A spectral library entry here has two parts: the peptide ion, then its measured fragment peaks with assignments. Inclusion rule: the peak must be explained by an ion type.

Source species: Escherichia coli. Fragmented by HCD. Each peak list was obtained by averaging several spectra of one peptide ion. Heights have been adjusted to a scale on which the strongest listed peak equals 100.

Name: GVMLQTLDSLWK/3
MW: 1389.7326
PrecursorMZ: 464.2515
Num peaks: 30
101.072 12 imm Q
104.053 29 imm M
129.103 100 a2
130.087 8 y1-NH3
147.113 15 y1
157.098 20 b2
159.092 30 imm W
187.145 6 int(TL-CO)
197.129 5 int(TL-H2O)
201.124 4 int(SL)
212.104 5 int(QT-H2O)
215.140 5 int(TL)
217.137 39 int(ML-CO)
229.118 3 int(LD)
230.114 5 int(QT)
242.151 6 int(LQ)
245.133 10 int(ML)
288.138 15 b3
333.193 29 y2
373.188 4 int(MLQ)
401.223 4 b4
446.279 5 y3
486.761 4 y8-H2O++
533.310 14 y4
630.326 5 b6
648.336 32 y5
761.419 7 y6
862.466 9 y7
972.516 4 y8-H2O
973.508 6 y8-NH3
Posterior probability: 99%

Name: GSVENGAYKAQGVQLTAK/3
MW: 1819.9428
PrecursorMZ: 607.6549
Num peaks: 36
129.103 100 y1-H2O
130.087 21 y1-NH3
136.076 26 imm Y
145.061 12 b2
147.113 37 y1
159.113 16 int(SV-CO)
172.072 8 int(NG)
187.108 8 int(SV)
197.129 11 int(LT-H2O)
200.140 69 y2-H2O
201.124 22 y2-NH3
215.139 6 int(LT)
216.098 7 int(EN-CO)
218.150 20 y2
226.119 65 b3-H2O
228.135 21 int(VQ)
229.118 21 int(VE)
243.109 16 int(NGA)
244.093 18 int(EN)
244.130 14 b3
292.166 15 int(YK)
319.198 22 y3
432.284 13 y4
522.316 16 y10++
543.317 7 y5-NH3
560.342 14 y5
603.847 17 y11++
667.877 33 y13++
716.433 31 y7
724.897 45 y14++
725.396 59 y14++ M+1
780.909 34 y15-NH3++
827.464 13 y8-NH3
844.489 16 y8
915.530 59 y9
1043.621 17 y10
Posterior probability: 99%

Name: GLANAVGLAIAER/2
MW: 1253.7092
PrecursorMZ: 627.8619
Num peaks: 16
143.118 55 a2
171.113 49 b2
175.119 22 y1
228.134 30 int(AVG)
242.150 23 b3
257.127 9 int(ANA)
285.156 24 int(NAV)
299.172 44 int(LAN)
471.259 7 y4-NH3
488.285 8 y4
559.321 16 y5
672.402 7 y6
729.426 100 y7
828.496 46 y8
899.533 20 y9
1013.574 16 y10
Posterior probability: 99%

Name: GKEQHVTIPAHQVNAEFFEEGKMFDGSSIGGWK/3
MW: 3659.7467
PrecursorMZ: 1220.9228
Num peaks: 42
101.071 9 imm Q
110.071 100 imm H
120.081 23 imm F
129.102 57 y1-H2O
130.086 12 y1-NH3
147.112 20 y1
159.091 33 imm W
169.097 8 b2-NH3
186.123 28 b2
209.139 10 int(HV-CO)
237.134 13 int(HV)
297.155 19 b3-H2O
306.156 16 int(PAH)
333.191 19 y2
377.156 9 int(EQH-H2O)
390.213 14 y3
395.167 15 int(EQH)
434.213 29 int(PAHQ)
443.223 8 b4
447.234 53 y4
494.234 7 int(EQHV)
533.282 16 int(PAHQV)
552.288 19 a5
560.318 13 y5
580.282 31 b5
599.819 9 b11++
647.344 10 y6
651.357 17 a6
663.848 14 b12++
679.352 33 b6
734.383 6 y7
762.388 11 b7-H2O
780.398 15 b7
791.402 40 y8
865.489 10 a8
875.471 18 b8-H2O
893.481 36 b8
906.427 13 y9
1053.497 14 y10
1061.572 12 b10
1184.536 12 y11
1369.653 7 y13
Posterior probability: 99%

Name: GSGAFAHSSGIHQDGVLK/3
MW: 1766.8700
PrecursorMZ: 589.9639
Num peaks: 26
127.050 31 b2-H2O
129.102 84 y1-H2O
130.086 60 y1-NH3
145.061 22 b2
147.113 90 y1
184.072 44 b3-H2O
202.082 18 b3
216.098 7 int(SGA)
245.124 23 a4
258.145 22 int(SGI)
260.197 30 y2
273.119 21 b4
276.134 7 int(GAF)
301.114 100 int(QDG)
356.171 7 int(FAH)
398.719 12 y7++
416.286 13 y4
531.312 8 y5
570.804 7 y11++
639.337 15 y12++
659.377 12 y6
674.852 7 y13++
705.316 11 b15++
796.432 11 y7
1053.566 10 y10
1140.598 11 y11
Posterior probability: 99%

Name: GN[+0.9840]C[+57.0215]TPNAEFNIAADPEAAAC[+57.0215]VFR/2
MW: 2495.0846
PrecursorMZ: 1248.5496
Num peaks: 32
175.119 14 y1
212.103 10 int(PN)
283.139 7 int(PNA)
322.185 7 y2
333.086 3 b3
384.188 2 int(TPNA)
412.183 17 int(PNAE)
416.120 2 b4-H2O
421.256 2 y3
434.133 2 b4
559.252 2 int(PNAEF)
581.289 8 y4
645.223 2 b6
652.321 7 y5
723.356 11 y6
794.394 10 y7
845.314 3 b8
1020.490 100 y9
1135.516 23 y10
1202.477 3 b11-NH3
1206.559 25 y11
1207.544 14 y11 M+1
1219.500 4 b11
1277.593 47 y12
1290.527 2 b12
1390.674 11 y13
1504.730 12 y14
1651.773 16 y15
1780.833 7 y16
1781.811 7 y16 M+1
2062.979 4 y19
2063.979 8 y19 M+1
Posterior probability: 99%